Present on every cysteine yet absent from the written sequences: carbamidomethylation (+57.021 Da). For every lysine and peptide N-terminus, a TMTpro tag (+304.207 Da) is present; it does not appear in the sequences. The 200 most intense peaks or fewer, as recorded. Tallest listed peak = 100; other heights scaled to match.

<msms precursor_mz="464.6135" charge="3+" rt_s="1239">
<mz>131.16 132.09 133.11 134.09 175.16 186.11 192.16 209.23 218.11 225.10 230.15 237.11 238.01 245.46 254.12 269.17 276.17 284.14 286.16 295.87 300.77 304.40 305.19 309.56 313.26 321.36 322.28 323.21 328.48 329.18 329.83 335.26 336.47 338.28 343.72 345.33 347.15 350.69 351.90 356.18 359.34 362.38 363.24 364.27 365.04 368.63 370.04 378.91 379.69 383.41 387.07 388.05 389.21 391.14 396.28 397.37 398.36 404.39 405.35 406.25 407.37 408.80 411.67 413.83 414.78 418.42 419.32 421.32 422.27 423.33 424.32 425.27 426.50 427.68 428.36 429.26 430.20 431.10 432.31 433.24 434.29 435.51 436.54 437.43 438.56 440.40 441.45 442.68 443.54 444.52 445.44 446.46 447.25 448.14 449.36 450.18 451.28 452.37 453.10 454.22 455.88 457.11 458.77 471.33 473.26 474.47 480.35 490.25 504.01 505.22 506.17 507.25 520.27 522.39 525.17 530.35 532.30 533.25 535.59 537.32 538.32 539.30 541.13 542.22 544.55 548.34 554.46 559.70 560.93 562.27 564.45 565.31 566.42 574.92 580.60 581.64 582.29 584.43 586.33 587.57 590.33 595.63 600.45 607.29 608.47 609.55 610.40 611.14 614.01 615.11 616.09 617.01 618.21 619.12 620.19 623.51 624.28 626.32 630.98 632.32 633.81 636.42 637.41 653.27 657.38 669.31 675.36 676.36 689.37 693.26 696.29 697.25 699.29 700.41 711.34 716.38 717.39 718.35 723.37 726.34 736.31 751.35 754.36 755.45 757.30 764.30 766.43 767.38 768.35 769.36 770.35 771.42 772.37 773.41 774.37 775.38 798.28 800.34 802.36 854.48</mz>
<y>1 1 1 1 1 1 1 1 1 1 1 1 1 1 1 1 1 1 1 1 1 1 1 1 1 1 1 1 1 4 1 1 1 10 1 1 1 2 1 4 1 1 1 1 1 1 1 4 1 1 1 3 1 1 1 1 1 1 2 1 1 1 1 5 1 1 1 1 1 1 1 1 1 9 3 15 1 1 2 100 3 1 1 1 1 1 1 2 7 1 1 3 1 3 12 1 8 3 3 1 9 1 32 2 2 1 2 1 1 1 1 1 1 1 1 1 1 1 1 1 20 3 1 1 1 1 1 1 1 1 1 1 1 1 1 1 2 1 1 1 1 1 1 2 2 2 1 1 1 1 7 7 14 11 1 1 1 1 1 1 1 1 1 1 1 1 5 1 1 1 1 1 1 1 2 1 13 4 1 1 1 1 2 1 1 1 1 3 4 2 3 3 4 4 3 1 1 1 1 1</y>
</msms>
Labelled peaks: 451.28 is y1, 538.32 is y2, 675.36 is y3, 338.28 is y3++, 433.24 is b1, 618.21 is b3, 717.39 is b4, 427.68 is b5++, 458.77 is precursor-H2O+++, 452.37 is y1 M+1, 539.30 is y2 M+1, 676.36 is y3 M+1, 718.35 is b4 M+1
Assignment: QGQVHSK [high]
Chemical formula: C48[13C]14H104N14[15N]4O17
Precursor error: +0.6 ppm
Share of listed intensity explained: 48%
Bond coverage: 5 of 6
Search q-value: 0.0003
Source protein: Solute carrier family 30, member 10 (Slc30a10, D3ZJB7)
Residues: 453-459
Organism: Rattus norvegicus
Measured neutral mass: 1390.819 Da

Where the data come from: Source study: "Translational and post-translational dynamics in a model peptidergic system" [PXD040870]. Organism: Rattus norvegicus. Sample details: strain: Sprague Dawley; material: supraoptic nucleus (neuronal cell bodies); group: treatments mixed within TMT plex: control and 48 h water deprivation; fraction: 13. Proteolysis: trypsin. Fragmentation by CID; spectra measured on Orbitrap Fusion Lumos. Fragment m/z values are accurate only to about 0.5.